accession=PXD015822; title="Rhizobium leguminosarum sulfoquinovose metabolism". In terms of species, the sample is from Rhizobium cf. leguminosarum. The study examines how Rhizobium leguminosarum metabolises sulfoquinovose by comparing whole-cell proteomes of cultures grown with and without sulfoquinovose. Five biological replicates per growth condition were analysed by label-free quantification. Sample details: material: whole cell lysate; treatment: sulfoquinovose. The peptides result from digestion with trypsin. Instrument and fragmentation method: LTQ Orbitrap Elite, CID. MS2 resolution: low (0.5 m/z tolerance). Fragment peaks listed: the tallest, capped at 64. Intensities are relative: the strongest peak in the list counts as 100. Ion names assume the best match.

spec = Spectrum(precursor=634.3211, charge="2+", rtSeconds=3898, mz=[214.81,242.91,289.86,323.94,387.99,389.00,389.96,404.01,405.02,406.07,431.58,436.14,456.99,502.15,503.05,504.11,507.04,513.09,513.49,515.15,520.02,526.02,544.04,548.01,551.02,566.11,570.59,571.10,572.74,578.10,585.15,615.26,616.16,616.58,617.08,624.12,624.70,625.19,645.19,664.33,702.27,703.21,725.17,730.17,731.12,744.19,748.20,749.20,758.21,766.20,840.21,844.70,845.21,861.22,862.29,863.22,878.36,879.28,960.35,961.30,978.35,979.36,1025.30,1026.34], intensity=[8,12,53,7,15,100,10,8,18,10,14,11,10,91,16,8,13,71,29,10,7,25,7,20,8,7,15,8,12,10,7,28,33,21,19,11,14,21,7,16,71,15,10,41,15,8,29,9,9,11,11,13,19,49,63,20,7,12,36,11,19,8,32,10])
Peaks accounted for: 289.86 y2 +DR; 389.00 y3 +V; 502.15 y4 +L; 615.26 y5 +I; 702.27 y6 +S; 862.29 y7 +C[Carbamidomethyl]; 431.58 y7^2+; 1025.30 y8 +Y; 513.09 y8^2+; 242.91 b2 +EL; 406.07 b3 +Y; 566.11 b4 +C[Carbamidomethyl]; 766.20 b6 +SI; 879.28 b7 +L; 978.35 b8 +V; 387.99 b3-H2O; 548.01 b4-H2O; 748.20 b6-H2O; 861.22 b7-H2O; 960.35 b8-H2O; 625.19 prec-H2O^2+; 389.96 y3 isotope; 503.05 y4 isotope; 703.21 y6 isotope; 749.20 b6-H2O isotope; 863.22 y7 isotope; 961.30 b8-H2O isotope; 979.36 b8 isotope; 1026.34 y8 isotope
Suggested sequence: ELYC[Carbamidomethyl]SILVDR
How sure: 50%
Lower-ranked matches: ELYC[Carbamidomethyl]SLLVDR, 50%
These differ only by I and L, which have the same mass.
Neutral mass: 1266.628 Da